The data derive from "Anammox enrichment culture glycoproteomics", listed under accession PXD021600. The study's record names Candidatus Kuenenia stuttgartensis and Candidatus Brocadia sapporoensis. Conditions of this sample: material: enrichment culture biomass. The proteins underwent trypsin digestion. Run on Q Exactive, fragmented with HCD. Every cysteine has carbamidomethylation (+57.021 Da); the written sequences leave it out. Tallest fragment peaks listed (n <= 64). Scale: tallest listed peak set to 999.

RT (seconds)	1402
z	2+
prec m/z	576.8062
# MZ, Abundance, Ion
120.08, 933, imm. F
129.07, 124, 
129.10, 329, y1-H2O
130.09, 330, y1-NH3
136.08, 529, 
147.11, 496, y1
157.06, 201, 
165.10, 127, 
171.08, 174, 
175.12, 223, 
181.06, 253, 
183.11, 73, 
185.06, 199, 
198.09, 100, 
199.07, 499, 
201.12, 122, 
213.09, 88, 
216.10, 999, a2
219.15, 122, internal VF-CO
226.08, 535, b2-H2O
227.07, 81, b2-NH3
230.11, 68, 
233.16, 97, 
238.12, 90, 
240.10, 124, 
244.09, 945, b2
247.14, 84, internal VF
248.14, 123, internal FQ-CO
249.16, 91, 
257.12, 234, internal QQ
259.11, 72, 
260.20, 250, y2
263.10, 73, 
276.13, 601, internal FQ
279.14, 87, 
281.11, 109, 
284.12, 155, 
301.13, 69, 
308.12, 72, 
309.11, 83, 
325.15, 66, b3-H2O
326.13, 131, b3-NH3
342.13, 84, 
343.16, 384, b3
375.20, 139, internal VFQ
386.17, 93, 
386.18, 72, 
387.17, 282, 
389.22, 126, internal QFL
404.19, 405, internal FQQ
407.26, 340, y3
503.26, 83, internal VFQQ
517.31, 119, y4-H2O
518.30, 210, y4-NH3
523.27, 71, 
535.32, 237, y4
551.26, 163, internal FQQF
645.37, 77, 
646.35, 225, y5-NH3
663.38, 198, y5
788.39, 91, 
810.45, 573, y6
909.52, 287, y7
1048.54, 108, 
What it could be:
* NEVFQQFLK, 0.99
Modified residues: none | Intensity explained: 67% | Bonds covered: 7 of 8 | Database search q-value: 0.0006 | Source protein: Elongation factor Ts (tsf, Q1Q2J4) | Protein positions: 86-94 | Organism: Kuenenia stuttgartiensis | Residues whose order the peaks leave open: N1-E2